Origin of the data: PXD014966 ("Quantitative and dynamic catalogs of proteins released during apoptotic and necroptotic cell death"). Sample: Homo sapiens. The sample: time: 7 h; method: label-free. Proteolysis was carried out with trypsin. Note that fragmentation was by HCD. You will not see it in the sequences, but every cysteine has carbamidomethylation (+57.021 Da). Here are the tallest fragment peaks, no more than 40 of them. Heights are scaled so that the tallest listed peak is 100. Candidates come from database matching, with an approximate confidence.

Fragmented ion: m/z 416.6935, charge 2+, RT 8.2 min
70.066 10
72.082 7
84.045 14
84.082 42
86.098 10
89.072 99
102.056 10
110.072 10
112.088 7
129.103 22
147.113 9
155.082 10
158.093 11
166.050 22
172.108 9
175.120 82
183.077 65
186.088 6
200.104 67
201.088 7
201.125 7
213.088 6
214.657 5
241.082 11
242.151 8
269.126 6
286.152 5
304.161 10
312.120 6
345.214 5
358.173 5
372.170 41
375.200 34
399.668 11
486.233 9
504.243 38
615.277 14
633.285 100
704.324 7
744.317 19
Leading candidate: AQEEAER
Estimated confidence: highly likely
Formula: C32H53N11O15 | Calculated mass: 831.3723 Da | Mass error: +0.2 ppm | Share of listed intensity explained: 64% | Measured neutral mass: 831.372 Da
Peak identities: {"633.285": "y5", "175.120": "y1", "200.104": "b2", "183.077": "b2-NH3", "372.170": "y6-H2O^2", "504.243": "y4", "375.200": "y3", "744.317": "y6-NH3", "615.277": "y5-H2O", "84.045": "immonium E-H2O", "158.093": "y1-NH3", "304.161": "y2", "102.056": "immonium E", "172.108": "a2", "486.233": "y4-H2O", "112.088": "immonium R-NH3", "201.088": "internal-EA", "312.120": "b3-NH3", "286.152": "y2-H2O", "358.173": "y3-NH3"}